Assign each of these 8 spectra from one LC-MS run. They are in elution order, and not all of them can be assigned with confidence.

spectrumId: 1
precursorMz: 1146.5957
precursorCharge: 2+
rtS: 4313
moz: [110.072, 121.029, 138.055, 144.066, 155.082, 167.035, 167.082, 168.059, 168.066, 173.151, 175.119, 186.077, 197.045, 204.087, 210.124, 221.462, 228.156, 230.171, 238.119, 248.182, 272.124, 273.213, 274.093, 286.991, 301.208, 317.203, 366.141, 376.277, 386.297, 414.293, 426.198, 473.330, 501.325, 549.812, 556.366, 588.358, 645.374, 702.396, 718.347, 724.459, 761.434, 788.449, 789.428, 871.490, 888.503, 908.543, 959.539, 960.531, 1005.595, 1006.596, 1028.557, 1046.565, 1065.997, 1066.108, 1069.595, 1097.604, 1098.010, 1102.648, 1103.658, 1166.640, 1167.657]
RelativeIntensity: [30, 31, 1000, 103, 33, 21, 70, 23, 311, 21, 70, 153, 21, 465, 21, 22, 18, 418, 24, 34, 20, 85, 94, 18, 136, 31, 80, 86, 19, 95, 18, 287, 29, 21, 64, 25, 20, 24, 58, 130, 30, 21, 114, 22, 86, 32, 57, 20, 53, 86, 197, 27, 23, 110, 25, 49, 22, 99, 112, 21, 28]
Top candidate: (tmt)-ALSSGGSVAS(ph)PPPSPAM(ox)PK(tmt)
Chance of being right: 0.98
Other contenders: none in contention
Mass error: +5.7 ppm
Measured neutral mass: 2291.177 Da
Residues the ladder does not order: P12-S14, P15-M17
Peak labels: {"230.17": "cleaved tag", "273.21": "a1", "301.21": "b1", "376.28": "y1", "386.30": "a2", "414.29": "b2", "473.33": "y2", "501.33": "b3", "556.37": "y3-CH4SO", "588.36": "b4", "645.37": "b5", "702.40": "b6", "724.46": "y5-CH4SO", "761.43": "a7", "788.45": "y5", "789.43": "b7", "888.50": "b8", "908.54": "y7-CH4SO", "959.54": "b9", "1005.60": "y8-CH4SO", "1028.56": "b10-H3PO4", "1069.60": "y8", "1097.60": "precursor-H3PO4++", "1102.65": "y9-CH4SO", "1103.66": "y9-CH4SO M+1", "1166.64": "y9"}

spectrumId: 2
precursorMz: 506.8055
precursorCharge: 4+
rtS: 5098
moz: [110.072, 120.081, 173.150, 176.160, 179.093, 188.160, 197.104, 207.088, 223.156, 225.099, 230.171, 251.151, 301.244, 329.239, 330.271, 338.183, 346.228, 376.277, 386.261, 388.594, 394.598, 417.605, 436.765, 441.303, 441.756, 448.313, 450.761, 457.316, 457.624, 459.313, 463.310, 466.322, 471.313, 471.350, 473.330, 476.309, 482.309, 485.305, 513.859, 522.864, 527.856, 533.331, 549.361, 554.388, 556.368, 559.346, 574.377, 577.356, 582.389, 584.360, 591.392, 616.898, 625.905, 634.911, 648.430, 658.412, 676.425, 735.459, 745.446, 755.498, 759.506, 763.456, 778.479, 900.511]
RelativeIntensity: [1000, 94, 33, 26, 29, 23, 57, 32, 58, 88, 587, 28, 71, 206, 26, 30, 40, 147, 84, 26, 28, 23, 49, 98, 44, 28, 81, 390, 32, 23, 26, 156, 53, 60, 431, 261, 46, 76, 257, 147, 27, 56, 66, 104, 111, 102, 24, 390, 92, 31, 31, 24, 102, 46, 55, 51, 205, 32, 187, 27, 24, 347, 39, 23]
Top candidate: (tmt)-VFTVSHIK(tmt)T(ph)PK(tmt)
Chance of being right: 0.95
Other contenders: none in contention
Mass error: +4.4 ppm
Measured neutral mass: 2023.193 Da
Residues the ladder does not order: I7-K8
Peak labels: {"110.07": "immonium H", "120.08": "immonium F", "197.10": "internal SH-CO", "207.09": "internal SH-H2O", "223.16": "internal HI-CO", "225.10": "internal SH", "230.17": "cleaved tag", "251.15": "internal HI", "301.24": "a1", "329.24": "b1", "338.18": "internal SHI", "376.28": "y1", "441.76": "b6-H2O++", "448.31": "a2", "450.76": "b6++", "457.32": "y4-H3PO4++", "457.62": "b8+++", "471.35": "internal IK(tmt)", "473.33": "y2", "476.31": "b2", "482.31": "precursor-H3PO4++++", "513.86": "y5-H3PO4++", "549.36": "a3", "556.37": "y3-H3PO4", "559.35": "b3-H2O", "577.36": "b3", "582.39": "y6-H3PO4++", "625.91": "y7-H3PO4++", "648.43": "a4", "658.41": "b4-H2O", "676.43": "b4", "735.46": "a5", "745.45": "b5-H2O", "763.46": "b5", "900.51": "b6"}

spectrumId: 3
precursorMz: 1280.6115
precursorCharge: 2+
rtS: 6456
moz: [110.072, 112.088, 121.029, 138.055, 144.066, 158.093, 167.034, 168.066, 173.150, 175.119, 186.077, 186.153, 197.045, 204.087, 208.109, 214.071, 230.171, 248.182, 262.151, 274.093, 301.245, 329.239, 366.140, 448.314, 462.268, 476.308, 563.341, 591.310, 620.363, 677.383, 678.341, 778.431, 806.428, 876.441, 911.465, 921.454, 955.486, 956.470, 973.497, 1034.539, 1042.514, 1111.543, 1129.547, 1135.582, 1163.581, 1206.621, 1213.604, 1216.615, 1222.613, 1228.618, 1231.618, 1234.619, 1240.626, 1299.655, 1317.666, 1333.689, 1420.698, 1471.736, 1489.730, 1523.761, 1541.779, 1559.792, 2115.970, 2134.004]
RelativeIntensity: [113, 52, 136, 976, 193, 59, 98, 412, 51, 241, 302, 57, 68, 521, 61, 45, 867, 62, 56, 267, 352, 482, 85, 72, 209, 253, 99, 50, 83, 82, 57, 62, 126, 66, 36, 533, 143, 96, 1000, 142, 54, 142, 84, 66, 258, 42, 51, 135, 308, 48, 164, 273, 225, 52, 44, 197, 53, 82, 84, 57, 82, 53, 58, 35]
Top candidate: (tmt)-VFSGGEDLEAVSS(ph)PPTSESLSR
Chance of being right: 0.98
Other contenders: none in contention
Mass error: +5.5 ppm
Measured neutral mass: 2559.208 Da
Residues the ladder does not order: S12-S13, P15-T16, S19-L20
Peak labels: {"112.09": "immonium R-NH3", "158.09": "y1-NH3", "175.12": "y1", "230.17": "cleaved tag", "262.15": "y2", "301.25": "a1", "329.24": "b1", "448.31": "a2", "462.27": "y4", "476.31": "b2", "563.34": "b3", "591.31": "y5", "620.36": "b4", "677.38": "b5", "678.34": "y6", "778.43": "a6", "806.43": "b6", "876.44": "y8", "921.45": "b7", "955.49": "y9-H2O", "956.47": "y9-NH3", "973.50": "y9", "1034.54": "b8", "1042.51": "y10-H3PO4", "1129.55": "y11-H3PO4", "1135.58": "a9", "1163.58": "b9", "1206.62": "a10", "1216.62": "b10-H2O", "1228.62": "y12-H3PO4", "1231.62": "precursor-H3PO4++", "1234.62": "b10", "1299.66": "y13-H3PO4", "1333.69": "b11", "1489.73": "b13-H3PO4", "1541.78": "y15-H3PO4", "2134.00": "y21-H3PO4"}

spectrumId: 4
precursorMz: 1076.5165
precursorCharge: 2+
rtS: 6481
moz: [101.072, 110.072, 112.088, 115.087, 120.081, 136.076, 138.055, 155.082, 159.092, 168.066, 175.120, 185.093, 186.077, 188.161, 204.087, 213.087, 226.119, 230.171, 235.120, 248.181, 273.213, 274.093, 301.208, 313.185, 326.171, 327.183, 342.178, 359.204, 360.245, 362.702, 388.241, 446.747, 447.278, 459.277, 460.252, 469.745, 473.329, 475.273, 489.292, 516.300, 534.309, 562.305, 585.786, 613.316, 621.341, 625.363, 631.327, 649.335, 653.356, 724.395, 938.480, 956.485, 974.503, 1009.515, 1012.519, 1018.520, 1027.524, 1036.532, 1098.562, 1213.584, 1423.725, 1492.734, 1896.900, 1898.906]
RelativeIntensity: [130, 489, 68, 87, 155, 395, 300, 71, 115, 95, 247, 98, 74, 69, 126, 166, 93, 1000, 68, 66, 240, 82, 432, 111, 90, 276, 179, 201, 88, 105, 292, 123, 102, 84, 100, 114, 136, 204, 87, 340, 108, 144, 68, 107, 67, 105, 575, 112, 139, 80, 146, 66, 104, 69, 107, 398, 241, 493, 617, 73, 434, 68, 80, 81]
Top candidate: (tmt)-ASSSS(ph)PLDYSFQLTPSR
Chance of being right: 0.99
Other contenders: none in contention
Mass error: +4.5 ppm
Measured neutral mass: 2151.018 Da
Residues the ladder does not order: P6-L7, Y9-L13, P15-S16
Peak labels: {"101.07": "immonium Q", "112.09": "immonium R-NH3", "120.08": "immonium F", "136.08": "immonium Y", "175.12": "y1", "185.09": "internal PS", "230.17": "cleaved tag", "273.21": "a1", "301.21": "b1", "326.17": "internal PLD", "342.18": "y3-NH3", "359.20": "y3", "360.25": "a2", "388.24": "b2", "447.28": "a3", "460.25": "y4", "475.27": "b3", "534.31": "a4", "562.31": "b4", "631.33": "b5-H3PO4", "956.49": "b8-H3PO4", "1027.52": "precursor-H3PO4++", "1098.56": "y9", "1213.58": "y10", "1423.73": "y12", "1492.73": "y13-H3PO4"}

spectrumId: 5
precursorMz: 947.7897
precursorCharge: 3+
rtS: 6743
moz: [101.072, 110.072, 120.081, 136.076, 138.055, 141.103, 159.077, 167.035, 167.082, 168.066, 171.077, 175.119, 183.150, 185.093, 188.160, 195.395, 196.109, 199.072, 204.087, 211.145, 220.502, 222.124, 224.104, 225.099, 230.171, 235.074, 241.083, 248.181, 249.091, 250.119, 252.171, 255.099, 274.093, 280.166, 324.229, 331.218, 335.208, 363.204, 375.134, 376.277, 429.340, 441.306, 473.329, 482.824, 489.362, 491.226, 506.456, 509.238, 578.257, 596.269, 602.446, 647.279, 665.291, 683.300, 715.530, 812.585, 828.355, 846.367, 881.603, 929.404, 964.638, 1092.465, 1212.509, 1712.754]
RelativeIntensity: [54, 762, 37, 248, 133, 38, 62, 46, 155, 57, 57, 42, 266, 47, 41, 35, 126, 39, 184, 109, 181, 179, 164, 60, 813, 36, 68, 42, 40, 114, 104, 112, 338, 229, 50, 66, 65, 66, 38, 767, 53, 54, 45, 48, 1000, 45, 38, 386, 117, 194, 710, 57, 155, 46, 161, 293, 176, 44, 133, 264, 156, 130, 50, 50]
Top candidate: (ac)-TDIHSSYTYTGSM(ox)TSATS(ph)PIILK(tmt)
Chance of being right: 0.90
Other contenders: none in contention
Mass error: +2.8 ppm
Measured neutral mass: 2840.347 Da
Residues the ladder does not order: T1-H4, T8-S18
Peak labels: {"110.07": "immonium H", "136.08": "immonium Y", "159.08": "internal TG", "183.15": "internal PI-CO", "211.15": "internal PI", "225.10": "internal HS", "230.17": "cleaved tag", "235.07": "internal SM(ox)", "241.08": "b2-H2O", "249.09": "internal M(ox)T", "324.23": "internal PII", "376.28": "y1", "441.31": "y6-H3PO4++", "489.36": "y2", "491.23": "b4-H2O", "509.24": "b4", "578.26": "b5-H2O", "596.27": "b5", "602.45": "y3", "665.29": "b6-H2O", "683.30": "b6", "715.53": "y4", "812.59": "y5", "828.36": "b7-H2O", "846.37": "b7", "881.60": "y6-H3PO4", "929.40": "b8-H2O", "1092.47": "b9-H2O"}

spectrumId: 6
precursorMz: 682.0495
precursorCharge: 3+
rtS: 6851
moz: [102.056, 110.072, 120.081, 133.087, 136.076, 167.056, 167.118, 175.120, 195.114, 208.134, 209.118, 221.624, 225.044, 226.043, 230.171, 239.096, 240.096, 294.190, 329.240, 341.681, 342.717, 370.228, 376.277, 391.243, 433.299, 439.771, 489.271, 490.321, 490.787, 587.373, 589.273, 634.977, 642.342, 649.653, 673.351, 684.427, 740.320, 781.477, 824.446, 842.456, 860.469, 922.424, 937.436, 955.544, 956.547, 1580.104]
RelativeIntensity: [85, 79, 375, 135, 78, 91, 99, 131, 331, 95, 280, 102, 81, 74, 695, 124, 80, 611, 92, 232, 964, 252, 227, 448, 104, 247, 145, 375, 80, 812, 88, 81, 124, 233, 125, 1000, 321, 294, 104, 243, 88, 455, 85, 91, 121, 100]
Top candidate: (tmt)-AS(ph)GTGGLSLLPPPPGGK(tmt)
Chance of being right: 0.60
Other contenders: (tmt)-ASGT(ph)GGLSLLPPPPGGK(tmt) (0.40)
Positional isomers that this scan does not fully resolve.
Measured neutral mass: 2043.127 Da
Peak labels under the best match: {"167.12": "internal PP-CO", "195.11": "internal PP", "230.17": "cleaved tag", "294.19": "y4++", "342.72": "y5++", "370.23": "b2-H3PO4", "376.28": "y1", "391.24": "y6++", "433.30": "y2", "439.77": "y7++", "490.32": "y3", "587.37": "y4", "642.34": "b6-H3PO4", "684.43": "y5", "740.32": "b6", "781.48": "y6", "842.46": "b8-H3PO4", "922.42": "b8-H2O", "955.54": "b9-H3PO4"}

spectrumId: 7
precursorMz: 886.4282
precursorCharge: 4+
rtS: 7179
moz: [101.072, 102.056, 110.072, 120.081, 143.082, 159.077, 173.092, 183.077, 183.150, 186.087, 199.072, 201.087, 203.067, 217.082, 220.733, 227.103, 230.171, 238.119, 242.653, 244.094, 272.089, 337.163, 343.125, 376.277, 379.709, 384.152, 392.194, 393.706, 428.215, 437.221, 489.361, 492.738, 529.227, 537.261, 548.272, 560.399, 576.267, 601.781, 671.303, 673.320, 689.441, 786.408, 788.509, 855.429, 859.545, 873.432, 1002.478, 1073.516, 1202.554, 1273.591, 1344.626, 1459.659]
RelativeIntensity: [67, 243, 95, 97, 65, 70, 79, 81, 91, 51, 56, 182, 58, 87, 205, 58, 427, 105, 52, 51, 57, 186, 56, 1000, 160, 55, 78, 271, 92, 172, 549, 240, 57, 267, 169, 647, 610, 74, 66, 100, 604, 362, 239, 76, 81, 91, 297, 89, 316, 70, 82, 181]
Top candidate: (tmt)-EGC(cam)PLSEAEAADQSATS(ph)PAASDSAAAVEALK(tmt)
Chance of being right: 0.55
Other contenders: (tmt)-EGC(cam)PLSEAEAADQS(ph)ATSPAASDSAAAVEALK(tmt) (0.15); (tmt)-EGC(cam)PLSEAEAADQSATSPAAS(ph)DSAAAVEALK(tmt) (0.10); (tmt)-EGC(cam)PLSEAEAADQSATSPAASDS(ph)AAAVEALK(tmt) (0.10)
Positional isomers that this scan does not fully resolve.
Measured neutral mass: 3541.684 Da
Peak labels under the best match: {"101.07": "immonium Q", "102.06": "immonium E", "143.08": "internal AA", "159.08": "internal SA", "173.09": "internal AT", "183.08": "internal EA-H2O", "199.07": "internal SE-H2O", "201.09": "internal EA", "203.07": "internal SD", "217.08": "internal SE", "230.17": "cleaved tag", "244.09": "internal DQ", "376.28": "y1", "489.36": "y2", "529.23": "internal PAASDS", "548.27": "a3", "560.40": "y3", "576.27": "b3", "673.32": "b4", "689.44": "y4", "786.41": "b5", "788.51": "y5", "855.43": "b6-H2O", "859.55": "y6", "873.43": "b6", "1002.48": "b7", "1073.52": "b8", "1202.55": "b9", "1273.59": "b10", "1344.63": "b11", "1459.66": "b12"}

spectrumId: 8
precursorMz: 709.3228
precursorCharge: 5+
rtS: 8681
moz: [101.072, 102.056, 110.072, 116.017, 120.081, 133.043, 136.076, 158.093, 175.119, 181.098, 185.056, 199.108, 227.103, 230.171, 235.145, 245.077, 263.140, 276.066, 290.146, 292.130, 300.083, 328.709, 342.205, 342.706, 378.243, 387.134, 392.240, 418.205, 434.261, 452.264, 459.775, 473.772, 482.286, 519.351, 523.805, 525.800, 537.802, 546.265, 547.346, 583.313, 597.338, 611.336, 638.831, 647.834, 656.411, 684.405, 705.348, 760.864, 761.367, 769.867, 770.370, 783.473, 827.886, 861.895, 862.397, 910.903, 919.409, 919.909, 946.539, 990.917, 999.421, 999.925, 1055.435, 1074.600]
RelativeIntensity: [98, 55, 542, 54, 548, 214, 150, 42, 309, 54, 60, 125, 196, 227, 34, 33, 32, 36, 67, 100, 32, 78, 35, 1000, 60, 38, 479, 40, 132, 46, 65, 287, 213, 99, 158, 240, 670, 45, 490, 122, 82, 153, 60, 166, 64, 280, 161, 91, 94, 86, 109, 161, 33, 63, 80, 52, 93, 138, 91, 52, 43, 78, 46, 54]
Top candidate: (tmt)-FGIHVYQFPEC(cam)DS(ph)DEDEDFK(tmt)QQDR
Chance of being right: 0.99
Other contenders: none in contention
Mass error: +6.7 ppm
Measured neutral mass: 3541.578 Da
Residues the ladder does not order: F1-G2, P9-D14
Peak labels: {"101.07": "immonium Q", "102.06": "immonium E", "110.07": "immonium H", "120.08": "immonium F", "133.04": "immonium C(cam)", "136.08": "immonium Y", "158.09": "y1-NH3", "175.12": "y1", "199.11": "internal PE-CO", "227.10": "internal PE", "230.17": "cleaved tag", "235.15": "internal VY-CO", "245.08": "internal DE", "263.14": "internal VY", "276.07": "internal C(cam)D", "290.15": "y2", "292.13": "internal YQ", "342.71": "b4++", "387.13": "internal PEC(cam)", "392.24": "b5++", "418.21": "y3", "434.26": "b2", "452.26": "y5++", "473.77": "b6++", "519.35": "a3", "525.80": "y6++", "537.80": "b7++", "546.27": "y4", "547.35": "b3", "583.31": "y7++", "611.34": "b8++", "638.83": "y8-H2O++", "647.83": "y8++", "656.41": "a4", "684.41": "b4", "705.35": "y9++", "760.86": "y10-H2O++", "761.37": "y10-H2O++ M+1", "769.87": "y10++", "770.37": "y10++ M+1", "783.47": "b5", "919.41": "y13-H3PO4++", "919.91": "y13-H3PO4++ M+1", "946.54": "b6", "999.42": "y21+++", "1074.60": "b7"}

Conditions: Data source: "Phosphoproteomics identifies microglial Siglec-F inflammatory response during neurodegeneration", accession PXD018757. The biological material was derived from Mus musculus. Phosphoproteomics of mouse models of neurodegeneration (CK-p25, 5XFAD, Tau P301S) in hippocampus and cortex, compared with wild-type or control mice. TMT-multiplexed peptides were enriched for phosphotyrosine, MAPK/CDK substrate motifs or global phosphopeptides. Recorded for this sample: method: TMT labelled, phosphopeptide enrichment, LC-MS/MS. The digesting enzyme was trypsin. The peptide ions were fragmented by HCD.